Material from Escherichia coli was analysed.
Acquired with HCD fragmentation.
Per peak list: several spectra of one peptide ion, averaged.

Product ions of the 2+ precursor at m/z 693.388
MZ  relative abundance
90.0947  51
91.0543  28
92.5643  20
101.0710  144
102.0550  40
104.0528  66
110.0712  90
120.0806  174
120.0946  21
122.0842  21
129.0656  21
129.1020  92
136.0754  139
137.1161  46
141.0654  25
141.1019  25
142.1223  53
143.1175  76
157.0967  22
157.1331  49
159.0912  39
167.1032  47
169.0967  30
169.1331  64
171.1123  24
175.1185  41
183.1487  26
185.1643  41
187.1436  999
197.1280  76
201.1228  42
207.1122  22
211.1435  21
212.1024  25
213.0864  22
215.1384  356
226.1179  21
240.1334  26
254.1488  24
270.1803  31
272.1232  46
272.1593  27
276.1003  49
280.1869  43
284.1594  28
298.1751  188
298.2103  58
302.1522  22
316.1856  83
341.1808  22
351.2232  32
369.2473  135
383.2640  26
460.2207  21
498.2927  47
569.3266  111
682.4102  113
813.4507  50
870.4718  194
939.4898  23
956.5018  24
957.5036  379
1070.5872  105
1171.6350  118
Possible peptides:
* TLTLSGMLAEAIR[+10.0083] [99%]
Calculated mass: 1384.7624 Da
Intensity explained: 64%
Bonds covered: 10 of 12
Order not fixed by the main ion series: T1-L2, I12-R13
Interpreted peaks: 102.0550 [Imm-E], 104.0528 [Imm-M], 187.1436 [a2], 197.1280 [b2-H2O], 201.1228 [int(LS)], 215.1384 [b2], 272.1232 [int(AEA)], 276.1003 [int(SGM)], 298.1751 [b3-H2O], 298.2103 [y2], 302.1522 [int(GML)], 316.1856 [b3], 369.2473 [y3], 498.2927 [y4], 569.3266 [y5], 682.4102 [y6], 813.4507 [y7], 870.4718 [y8], 939.4898 [y9-H2O], 957.5036 [y9], 1070.5872 [y10], 1171.6350 [y11]